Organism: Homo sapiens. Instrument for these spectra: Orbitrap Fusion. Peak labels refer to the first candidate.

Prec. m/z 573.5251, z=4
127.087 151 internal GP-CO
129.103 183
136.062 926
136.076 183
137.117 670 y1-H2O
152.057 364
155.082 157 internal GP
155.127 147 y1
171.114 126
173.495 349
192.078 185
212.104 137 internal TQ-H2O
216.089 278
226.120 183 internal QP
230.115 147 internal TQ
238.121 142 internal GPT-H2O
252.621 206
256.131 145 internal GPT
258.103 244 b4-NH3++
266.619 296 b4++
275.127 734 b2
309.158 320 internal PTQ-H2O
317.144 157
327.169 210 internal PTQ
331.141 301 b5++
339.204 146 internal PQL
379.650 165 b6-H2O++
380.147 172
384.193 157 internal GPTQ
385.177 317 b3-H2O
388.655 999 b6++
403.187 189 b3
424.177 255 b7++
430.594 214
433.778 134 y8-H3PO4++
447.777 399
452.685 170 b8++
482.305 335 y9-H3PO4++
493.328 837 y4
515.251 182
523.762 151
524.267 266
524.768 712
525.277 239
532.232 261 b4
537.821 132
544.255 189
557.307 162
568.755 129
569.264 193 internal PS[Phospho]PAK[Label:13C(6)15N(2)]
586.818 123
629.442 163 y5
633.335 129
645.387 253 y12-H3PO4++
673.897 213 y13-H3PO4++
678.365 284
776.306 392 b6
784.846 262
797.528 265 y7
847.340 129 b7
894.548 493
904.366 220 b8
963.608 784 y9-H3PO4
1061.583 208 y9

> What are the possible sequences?
HHQEEDAGPTQPS[Phospho]PAK[Label:13C(6)15N(2)]PQLK[Label:13C(6)15N(2)]
How sure: very strong, 99%

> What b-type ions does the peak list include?
b2, b3, b4, b5, b6, b7 and b8.

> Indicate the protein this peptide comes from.
INO80 complex subunit B (INO80B, Q9C086), residues 51 to 70.

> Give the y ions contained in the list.
y1, y4, y5, y7 and y9.

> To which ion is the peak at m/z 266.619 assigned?
That peak, m/z 266.619, is b4++: the first 4 residues (HHQE), charge 2+.